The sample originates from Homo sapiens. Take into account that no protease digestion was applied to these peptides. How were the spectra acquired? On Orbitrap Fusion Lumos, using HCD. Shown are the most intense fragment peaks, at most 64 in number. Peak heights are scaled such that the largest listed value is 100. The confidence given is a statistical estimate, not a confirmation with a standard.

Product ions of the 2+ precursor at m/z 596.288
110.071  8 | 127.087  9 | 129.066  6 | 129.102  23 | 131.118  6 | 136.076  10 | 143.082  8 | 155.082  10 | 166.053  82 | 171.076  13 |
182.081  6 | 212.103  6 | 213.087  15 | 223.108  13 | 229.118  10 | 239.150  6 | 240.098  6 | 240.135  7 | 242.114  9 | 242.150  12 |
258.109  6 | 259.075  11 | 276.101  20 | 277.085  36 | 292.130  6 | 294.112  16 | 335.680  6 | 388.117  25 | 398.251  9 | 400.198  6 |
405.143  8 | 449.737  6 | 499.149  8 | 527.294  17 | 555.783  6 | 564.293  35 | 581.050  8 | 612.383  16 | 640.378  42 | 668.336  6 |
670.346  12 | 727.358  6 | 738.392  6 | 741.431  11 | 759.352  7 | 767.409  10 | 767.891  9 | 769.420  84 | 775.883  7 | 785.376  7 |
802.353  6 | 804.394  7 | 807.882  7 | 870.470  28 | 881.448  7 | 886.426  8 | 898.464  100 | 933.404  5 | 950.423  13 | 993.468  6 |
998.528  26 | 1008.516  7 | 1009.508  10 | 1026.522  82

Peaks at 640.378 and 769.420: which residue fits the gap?
Gap 129.042: glutamate (E), residue mass 129.043.

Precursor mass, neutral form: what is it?
The neutral mass is 1190.561 Da, from (m/z − 1.00728) × 2.

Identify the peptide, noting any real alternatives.
LQRELEEQM[Oxidation], probability 99%

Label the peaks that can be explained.
166.05 y1, 240.10 internal EQ-H2O, 242.15 b2, 258.11 internal EQ, 276.10 y2-H2O, 277.09 y2-NH3, 294.11 y2, 398.25 b3, 405.14 y3-H2O, 449.74 b7^2, 527.29 b4, 612.38 a5, 640.38 b5, 769.42 b6, 870.47 a7, 886.43 y7-CH4SO, 898.46 b7, 933.40 y7-NH3, 950.42 y7, 998.53 a8, 1008.52 b8-H2O, 1026.52 b8

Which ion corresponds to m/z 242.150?
m/z: 242.150 | Ion: b2 | Description: the first 2 residues (LQ), charge 1+

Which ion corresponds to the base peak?
m/z 898.464 is labelled b7, which refers to the first 7 residues (LQRELEE), charge 1+.